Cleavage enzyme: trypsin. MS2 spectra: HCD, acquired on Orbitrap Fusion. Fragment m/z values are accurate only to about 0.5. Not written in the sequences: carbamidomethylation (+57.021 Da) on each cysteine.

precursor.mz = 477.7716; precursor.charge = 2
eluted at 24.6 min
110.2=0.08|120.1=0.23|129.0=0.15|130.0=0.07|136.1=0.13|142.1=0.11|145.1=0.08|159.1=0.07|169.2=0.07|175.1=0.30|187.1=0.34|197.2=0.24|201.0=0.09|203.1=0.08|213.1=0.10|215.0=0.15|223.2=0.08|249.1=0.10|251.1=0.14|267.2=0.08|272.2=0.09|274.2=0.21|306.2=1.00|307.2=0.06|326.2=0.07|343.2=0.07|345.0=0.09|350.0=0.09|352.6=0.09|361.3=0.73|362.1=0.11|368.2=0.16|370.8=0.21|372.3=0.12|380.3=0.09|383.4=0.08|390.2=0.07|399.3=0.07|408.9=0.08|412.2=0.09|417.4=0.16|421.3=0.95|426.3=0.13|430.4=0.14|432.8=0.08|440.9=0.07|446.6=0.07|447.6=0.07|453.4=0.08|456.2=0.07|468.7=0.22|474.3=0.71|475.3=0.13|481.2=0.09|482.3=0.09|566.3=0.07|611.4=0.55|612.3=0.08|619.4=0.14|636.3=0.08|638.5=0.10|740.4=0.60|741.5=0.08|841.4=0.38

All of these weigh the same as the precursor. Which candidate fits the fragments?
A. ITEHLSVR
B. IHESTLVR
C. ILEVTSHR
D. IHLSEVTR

Chosen: A (ITEHLSVR).

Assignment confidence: 0.99
Annotation: 306.2 y5²⁺, 421.3 y7²⁺, 361.3 y3, 474.3 y4, 740.4 y6, 611.4 y5, 841.4 y7, 187.1 a2, 175.1 y1, 197.2 b2-H2O, 468.7 parent-H2O²⁺, 274.2 y2, 370.8 y6²⁺, 215.0 b2, 475.3 y4 13C, 481.2 b4, 612.3 y5 13C, 453.4 a4, 110.2 H immonium, 741.5 y6 13C, 456.2 y4-H2O, 343.2 y3-H2O, 566.3 a5, 326.2 b3-H2O